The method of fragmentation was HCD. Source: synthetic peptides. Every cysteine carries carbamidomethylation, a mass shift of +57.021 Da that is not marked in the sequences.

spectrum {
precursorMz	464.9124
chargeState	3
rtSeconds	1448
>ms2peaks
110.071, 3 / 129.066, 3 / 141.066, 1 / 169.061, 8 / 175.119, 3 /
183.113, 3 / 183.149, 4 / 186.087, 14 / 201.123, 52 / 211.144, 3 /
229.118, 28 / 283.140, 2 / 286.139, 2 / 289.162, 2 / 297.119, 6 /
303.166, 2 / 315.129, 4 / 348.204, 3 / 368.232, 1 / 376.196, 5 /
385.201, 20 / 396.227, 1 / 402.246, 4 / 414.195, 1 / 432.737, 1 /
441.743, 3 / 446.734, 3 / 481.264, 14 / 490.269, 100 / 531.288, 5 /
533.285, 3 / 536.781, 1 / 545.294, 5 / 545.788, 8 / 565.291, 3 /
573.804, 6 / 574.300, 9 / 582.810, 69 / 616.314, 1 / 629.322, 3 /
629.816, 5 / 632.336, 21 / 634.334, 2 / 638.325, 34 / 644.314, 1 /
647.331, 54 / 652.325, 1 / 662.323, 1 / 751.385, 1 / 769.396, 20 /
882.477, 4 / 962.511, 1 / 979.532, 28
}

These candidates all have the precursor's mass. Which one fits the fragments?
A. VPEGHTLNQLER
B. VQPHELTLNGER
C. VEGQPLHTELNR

The answer is C, VEGQPLHTELNR. A count of matched b and y ions gives 3 for A, 3 for B and 16 for C.

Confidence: 99%
Fragment ions:
y(1): 175.119
y(2): 289.162
y(3): 402.246
y(4): 531.288
y(5): 632.336
y(6): 769.396
y(6)^2+: 385.201
y(7): 882.477
y(7)^2+: 441.743
y(8): 979.532
y(8)^2+: 490.269
y(10)^2+: 582.810
y(11)^2+: 647.331
b(2): 229.118
b(3): 286.139
b(4): 414.195
y(6)-H2O: 751.385
y(6)-H2O^2+: 376.196
y(7)-H2O^2+: 432.737
y(8)-NH3: 962.511
y(8)-H2O^2+: 481.264
y(9)-H2O^2+: 545.294
y(9)-NH3^2+: 545.788
y(10)-H2O^2+: 573.804
y(10)-NH3^2+: 574.300
y(11)-H2O^2+: 638.325
a(2): 201.123
internal PL-CO: 183.149
internal GQ: 186.087
internal PL: 211.144
internal GQP: 283.140
internal EGQ-H2O: 297.119
internal EGQ: 315.129
internal PLH: 348.204
internal GQPL: 396.227
imm H: 110.071